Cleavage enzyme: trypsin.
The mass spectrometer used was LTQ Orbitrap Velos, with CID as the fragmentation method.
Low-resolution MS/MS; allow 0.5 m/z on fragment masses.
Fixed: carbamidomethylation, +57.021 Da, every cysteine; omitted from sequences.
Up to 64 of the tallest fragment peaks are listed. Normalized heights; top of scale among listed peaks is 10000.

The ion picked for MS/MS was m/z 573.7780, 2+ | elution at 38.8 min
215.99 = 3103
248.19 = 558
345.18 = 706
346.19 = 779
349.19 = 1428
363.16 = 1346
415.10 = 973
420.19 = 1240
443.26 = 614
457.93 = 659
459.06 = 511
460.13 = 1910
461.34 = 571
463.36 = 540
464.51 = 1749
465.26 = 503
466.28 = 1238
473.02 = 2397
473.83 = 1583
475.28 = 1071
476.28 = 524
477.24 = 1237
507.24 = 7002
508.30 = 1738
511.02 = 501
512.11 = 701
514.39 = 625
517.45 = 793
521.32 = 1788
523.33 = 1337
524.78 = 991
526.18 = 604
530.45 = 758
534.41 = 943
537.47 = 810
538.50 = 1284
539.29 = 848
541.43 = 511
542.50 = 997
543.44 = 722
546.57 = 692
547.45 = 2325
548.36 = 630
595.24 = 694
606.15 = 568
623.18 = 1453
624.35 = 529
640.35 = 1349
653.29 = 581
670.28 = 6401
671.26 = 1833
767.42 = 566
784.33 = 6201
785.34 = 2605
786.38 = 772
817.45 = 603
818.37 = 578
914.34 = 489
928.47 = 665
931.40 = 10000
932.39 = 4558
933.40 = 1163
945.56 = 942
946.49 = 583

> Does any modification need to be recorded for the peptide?
Modifications to report: none.

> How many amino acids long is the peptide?
Its length is 10 residues.

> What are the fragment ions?
248.19 y2 +TK | 349.19 y3 +T | 420.19 y4 +A | 507.24 y5 +S | 670.28 y6 +Y | 784.33 y7 +N | 931.40 y8 +F | 466.28 y8²⁺ | 523.33 y9²⁺ +N | 215.99 b2 +TN | 363.16 b3 +F | 477.24 b4 +N | 640.35 b5 +Y | 653.29 y6-NH3 | 767.42 y7-NH3 | 914.34 y8-NH3 | 345.18 b3-H2O | 346.19 b3-NH3 | 460.13 b4-NH3 | 623.18 b5-NH3 | 508.30 y5 M+1 | 624.35 b5-NH3 M+1 | 671.26 y6 M+1 | 785.34 y7 M+1 | 932.39 y8 M+1

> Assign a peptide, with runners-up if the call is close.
{"TNFNYSATTK": 0.99}

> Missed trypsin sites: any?
No missed sites.

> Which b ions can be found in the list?
b2, b3, b4 and b5.

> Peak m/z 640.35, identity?
m/z 640.35 = b5; the first 5 residues (TNFNY), charge 1+.

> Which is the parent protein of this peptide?
FMN-dependent NADH:quinone oxidoreductase (azoR, Q600K1, Mesomycoplasma hyopneumoniae), residues 89 to 98.